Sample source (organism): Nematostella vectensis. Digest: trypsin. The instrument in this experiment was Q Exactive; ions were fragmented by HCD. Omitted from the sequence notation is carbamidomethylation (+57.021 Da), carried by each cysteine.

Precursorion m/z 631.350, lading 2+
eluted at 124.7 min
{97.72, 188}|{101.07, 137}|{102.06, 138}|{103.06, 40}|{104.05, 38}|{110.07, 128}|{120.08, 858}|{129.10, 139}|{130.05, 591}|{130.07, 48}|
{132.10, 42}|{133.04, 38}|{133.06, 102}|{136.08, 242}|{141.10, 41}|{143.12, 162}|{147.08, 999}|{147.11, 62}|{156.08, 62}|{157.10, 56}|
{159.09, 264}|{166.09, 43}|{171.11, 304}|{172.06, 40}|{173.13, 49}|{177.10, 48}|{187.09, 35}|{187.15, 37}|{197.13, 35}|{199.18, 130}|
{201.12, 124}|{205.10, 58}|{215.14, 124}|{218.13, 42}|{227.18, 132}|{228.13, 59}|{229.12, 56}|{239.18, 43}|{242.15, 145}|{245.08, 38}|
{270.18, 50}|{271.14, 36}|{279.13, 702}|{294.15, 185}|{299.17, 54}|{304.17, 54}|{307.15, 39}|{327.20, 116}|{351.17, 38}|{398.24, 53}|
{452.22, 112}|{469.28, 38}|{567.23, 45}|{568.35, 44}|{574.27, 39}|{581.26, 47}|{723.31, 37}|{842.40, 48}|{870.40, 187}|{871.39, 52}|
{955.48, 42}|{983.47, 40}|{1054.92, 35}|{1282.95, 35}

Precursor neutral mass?
1260.685 Da [(m/z − 1.00728) × 2].

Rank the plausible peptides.
AVVGLGALETGFQ, probability 0.99

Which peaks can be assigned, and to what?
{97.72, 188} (none)|{101.07, 137} (immonium Q)|{102.06, 138} (immonium E)|{103.06, 40} (none)|{104.05, 38} (none)|{110.07, 128} (none)|{120.08, 858} (immonium F)|{129.10, 139} (int(VG-CO))|{130.05, 591} (y1-NH3)|{130.07, 48} (none)|
{132.10, 42} (none)|{133.04, 38} (none)|{133.06, 102} (none)|{136.08, 242} (none)|{141.10, 41} (none)|{143.12, 162} (a2)|{147.08, 999} (y1)|{147.11, 62} (none)|{156.08, 62} (none)|{157.10, 56} (int(VG))|
{159.09, 264} (none)|{166.09, 43} (none)|{171.11, 304} (b2)|{172.06, 40} (none)|{173.13, 49} (none)|{177.10, 48} (int(GF-CO))|{187.09, 35} (none)|{187.15, 37} (none)|{197.13, 35} (none)|{199.18, 130} (none)|
{201.12, 124} (none)|{205.10, 58} (int(GF))|{215.14, 124} (none)|{218.13, 42} (none)|{227.18, 132} (none)|{228.13, 59} (int(GLG))|{229.12, 56} (none)|{239.18, 43} (none)|{242.15, 145} (int(LGA))|{245.08, 38} (none)|
{270.18, 50} (b3)|{271.14, 36} (none)|{279.13, 702} (none)|{294.15, 185} (y2)|{299.17, 54} (int(GLGA))|{304.17, 54} (none)|{307.15, 39} (none)|{327.20, 116} (b4)|{351.17, 38} (y3)|{398.24, 53} (none)|
{452.22, 112} (y4)|{469.28, 38} (none)|{567.23, 45} (none)|{568.35, 44} (b7)|{574.27, 39} (none)|{581.26, 47} (y5)|{723.31, 37} (none)|{842.40, 48} (none)|{870.40, 187} (none)|{871.39, 52} (none)|
{955.48, 42} (none)|{983.47, 40} (none)|{1054.92, 35} (none)|{1282.95, 35} (none)

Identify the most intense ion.
What appears at m/z 147.08 is y1, namely the last residue (Q), charge 1+.